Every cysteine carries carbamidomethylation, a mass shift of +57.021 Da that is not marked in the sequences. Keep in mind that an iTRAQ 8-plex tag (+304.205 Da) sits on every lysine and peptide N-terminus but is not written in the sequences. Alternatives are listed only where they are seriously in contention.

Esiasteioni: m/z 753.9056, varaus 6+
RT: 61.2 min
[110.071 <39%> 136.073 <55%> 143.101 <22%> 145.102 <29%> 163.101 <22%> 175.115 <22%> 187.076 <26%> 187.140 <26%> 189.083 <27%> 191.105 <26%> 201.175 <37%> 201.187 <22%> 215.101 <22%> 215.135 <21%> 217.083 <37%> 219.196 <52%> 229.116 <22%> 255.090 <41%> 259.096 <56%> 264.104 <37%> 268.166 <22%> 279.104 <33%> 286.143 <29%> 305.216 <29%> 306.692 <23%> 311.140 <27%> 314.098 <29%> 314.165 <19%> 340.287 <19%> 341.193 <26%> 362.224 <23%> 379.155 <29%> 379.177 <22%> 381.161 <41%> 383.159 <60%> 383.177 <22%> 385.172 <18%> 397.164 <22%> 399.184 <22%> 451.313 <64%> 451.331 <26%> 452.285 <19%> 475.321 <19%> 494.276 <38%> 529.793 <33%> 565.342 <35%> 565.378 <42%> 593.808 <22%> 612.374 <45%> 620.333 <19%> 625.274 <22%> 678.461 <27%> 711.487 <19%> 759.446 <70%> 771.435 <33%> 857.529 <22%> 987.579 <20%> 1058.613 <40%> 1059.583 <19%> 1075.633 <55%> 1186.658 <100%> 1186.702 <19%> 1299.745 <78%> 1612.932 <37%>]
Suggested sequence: IGHFVEAQILEAIGIDYVDESEVLTLADEDNHINK (good, 90%)
Precursor error: +10.4 ppm; Intensity explained: 31%; Cleavages seen: 9 of 34; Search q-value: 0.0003; Protein match: pyridoxal 5'-phosphate synthase (glutamine hydrolyzing) (Ahy_A10g051260, A0A444WX78); Protein positions: 100-134; Species: Arachis hypogaea
Explained peaks:
110.07  immonium H
136.07  immonium Y
306.69  b(3)(2+)
451.31  y(1)
475.32  b(2)
494.28  b(6)(2+)
529.79  b(7)(2+)
612.37  b(3)
759.45  b(4)
771.44  b(11)(2+)
1058.61  b(7)
1186.66  b(8)
1299.75  b(9)

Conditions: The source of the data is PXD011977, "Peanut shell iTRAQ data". The material is from Arachis hypogaea. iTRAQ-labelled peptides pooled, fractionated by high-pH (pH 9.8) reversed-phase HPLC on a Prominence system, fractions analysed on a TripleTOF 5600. Sample conditions: run type: fraction series; material: shell; extract: high-pH reversed-phase peptide fraction; itraq channels: mixed treatment conditions. Proteolysis: trypsin. The instrument in this experiment was TripleTOF 5600.